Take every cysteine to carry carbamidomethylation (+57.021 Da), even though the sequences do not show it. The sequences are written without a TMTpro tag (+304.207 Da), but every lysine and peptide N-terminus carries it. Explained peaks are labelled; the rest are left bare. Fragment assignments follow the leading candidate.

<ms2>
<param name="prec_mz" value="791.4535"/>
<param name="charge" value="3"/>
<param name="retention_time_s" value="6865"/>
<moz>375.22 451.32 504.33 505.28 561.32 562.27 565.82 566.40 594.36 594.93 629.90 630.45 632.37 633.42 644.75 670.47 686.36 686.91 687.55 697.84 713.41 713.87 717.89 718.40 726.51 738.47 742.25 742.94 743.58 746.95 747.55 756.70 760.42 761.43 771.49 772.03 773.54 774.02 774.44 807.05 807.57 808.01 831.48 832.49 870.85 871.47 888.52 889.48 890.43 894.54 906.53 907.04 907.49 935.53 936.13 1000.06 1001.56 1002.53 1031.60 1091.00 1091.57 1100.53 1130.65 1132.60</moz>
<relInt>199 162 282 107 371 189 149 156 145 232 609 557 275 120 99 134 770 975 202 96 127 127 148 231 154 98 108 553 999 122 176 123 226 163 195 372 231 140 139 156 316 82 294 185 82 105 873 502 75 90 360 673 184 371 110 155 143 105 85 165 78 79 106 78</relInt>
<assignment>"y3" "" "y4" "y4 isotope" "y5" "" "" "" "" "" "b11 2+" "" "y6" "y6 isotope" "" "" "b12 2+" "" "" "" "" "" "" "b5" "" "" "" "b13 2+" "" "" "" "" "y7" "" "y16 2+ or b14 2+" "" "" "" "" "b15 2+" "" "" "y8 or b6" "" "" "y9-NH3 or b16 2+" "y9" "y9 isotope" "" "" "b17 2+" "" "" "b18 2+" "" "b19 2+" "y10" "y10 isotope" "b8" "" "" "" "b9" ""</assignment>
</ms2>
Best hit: GAGDLLTVVGALLGAQAGESLR
Assignment confidence: 99%
Modified residues: only the fixed ones
Formula: C97[13C]7H179N27[15N]2O33
Calculated monoisotopic mass: 2371.3396 Da
Backbone bonds with an ion: 11 of 21
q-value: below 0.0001
Source protein: ATP-dependent RecD2 DNA helicase (recD2, A0A291Q7Z1)
Protein positions: 30-51
Precursor neutral mass: 2371.339 Da

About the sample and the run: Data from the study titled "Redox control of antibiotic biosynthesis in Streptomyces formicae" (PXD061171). This one is from Streptomyces formicae. Experimental condition: material: whole-cell biomass; medium: SFM agar; time: 5 days growth. Proteins were subjected to digestion with trypsin. Mass spectrometer Orbitrap Eclipse, fragmentation CID. Expect fragment mass errors of up to 0.5 m/z.